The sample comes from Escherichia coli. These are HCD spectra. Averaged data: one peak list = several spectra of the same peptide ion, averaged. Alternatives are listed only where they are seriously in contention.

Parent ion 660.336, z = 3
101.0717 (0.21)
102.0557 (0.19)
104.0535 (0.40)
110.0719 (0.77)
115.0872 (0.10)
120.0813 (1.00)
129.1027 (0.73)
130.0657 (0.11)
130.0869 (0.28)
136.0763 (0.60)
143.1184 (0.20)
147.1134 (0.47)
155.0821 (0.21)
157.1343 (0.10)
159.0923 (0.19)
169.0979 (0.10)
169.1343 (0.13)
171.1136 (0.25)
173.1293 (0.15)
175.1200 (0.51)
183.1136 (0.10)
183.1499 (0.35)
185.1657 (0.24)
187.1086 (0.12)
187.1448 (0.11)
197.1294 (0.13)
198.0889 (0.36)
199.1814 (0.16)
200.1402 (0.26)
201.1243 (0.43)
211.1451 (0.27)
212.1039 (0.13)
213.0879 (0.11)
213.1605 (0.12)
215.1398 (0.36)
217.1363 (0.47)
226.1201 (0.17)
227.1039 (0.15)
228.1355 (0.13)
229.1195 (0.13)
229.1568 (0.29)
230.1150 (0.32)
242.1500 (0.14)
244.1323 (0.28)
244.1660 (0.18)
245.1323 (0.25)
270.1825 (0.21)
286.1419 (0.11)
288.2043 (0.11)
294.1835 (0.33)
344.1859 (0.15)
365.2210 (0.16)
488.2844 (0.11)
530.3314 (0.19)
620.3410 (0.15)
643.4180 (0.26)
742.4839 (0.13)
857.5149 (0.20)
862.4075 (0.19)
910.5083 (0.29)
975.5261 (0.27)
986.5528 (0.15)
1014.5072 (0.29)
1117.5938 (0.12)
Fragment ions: 175.1200 y1; 288.2043 y2; 530.3314 y4; 643.4180 y5; 742.4839 y6; 857.5149 y7; 986.5528 y8; 1117.5938 y9; 187.1086 b2; 862.4075 b8; 169.0979 b2-H2O; 102.0557 Imm-E; 104.0535 Imm-M
Top candidate: VSRGDM[+15.9949]LSMEDVLEILR
Estimated confidence: very high
Modifications: oxidation on M6
Formula: C82H143N23O29S2
Matched intensity: 17%
Backbone bonds with an ion: 9 of 16
From protein: Septum site-determining protein MinD (minD, P0AEZ3)
Species: Escherichia coli